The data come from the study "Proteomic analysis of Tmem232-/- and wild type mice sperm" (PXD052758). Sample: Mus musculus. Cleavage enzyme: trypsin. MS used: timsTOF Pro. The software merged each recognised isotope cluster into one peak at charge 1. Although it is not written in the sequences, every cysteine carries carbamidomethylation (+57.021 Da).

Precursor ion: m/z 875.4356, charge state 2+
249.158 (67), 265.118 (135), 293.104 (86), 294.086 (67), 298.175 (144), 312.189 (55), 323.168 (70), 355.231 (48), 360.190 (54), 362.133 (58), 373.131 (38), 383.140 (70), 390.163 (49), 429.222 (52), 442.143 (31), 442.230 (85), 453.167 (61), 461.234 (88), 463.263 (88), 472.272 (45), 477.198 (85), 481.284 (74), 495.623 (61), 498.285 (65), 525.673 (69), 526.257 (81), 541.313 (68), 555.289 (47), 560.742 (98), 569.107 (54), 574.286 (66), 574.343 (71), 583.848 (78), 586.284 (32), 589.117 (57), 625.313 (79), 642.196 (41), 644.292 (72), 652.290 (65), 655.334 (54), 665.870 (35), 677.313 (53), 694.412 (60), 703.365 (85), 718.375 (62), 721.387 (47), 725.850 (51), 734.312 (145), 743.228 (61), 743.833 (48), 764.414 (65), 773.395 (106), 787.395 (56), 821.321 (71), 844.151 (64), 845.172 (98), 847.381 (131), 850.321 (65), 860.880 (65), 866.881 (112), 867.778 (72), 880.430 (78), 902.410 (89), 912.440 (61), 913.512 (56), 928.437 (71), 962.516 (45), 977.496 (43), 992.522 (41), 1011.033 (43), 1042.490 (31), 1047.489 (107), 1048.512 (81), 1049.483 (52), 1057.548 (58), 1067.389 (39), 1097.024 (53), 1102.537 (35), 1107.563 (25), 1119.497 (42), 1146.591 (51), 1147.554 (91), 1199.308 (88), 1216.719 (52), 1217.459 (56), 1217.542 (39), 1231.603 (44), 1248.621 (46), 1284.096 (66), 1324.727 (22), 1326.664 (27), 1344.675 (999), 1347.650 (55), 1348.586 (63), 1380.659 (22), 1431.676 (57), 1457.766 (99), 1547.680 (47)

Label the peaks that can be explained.
* 574.286 = y5
* 734.312 = y6
* 847.381 = y7
* 1047.489 = y9
* 1146.591 = y10
* 1344.675 = y12
* 1457.766 = y13
* 703.365 = b6
* 1326.664 = y12-H2O
* 586.284 = b5-H2O
* 265.118 = a2
* 298.175 = int(PTV)

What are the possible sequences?
EYIPTVSILCNPGMR - 99%

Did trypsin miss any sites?
There are none.

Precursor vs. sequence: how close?
m/z calculated: 875.4368. Resulting error: -1.3 ppm.

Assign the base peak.
The peak at m/z 1344.675 comes from y12, that is, the last 12 residues (PTVSILCNPGMR), charge 1+.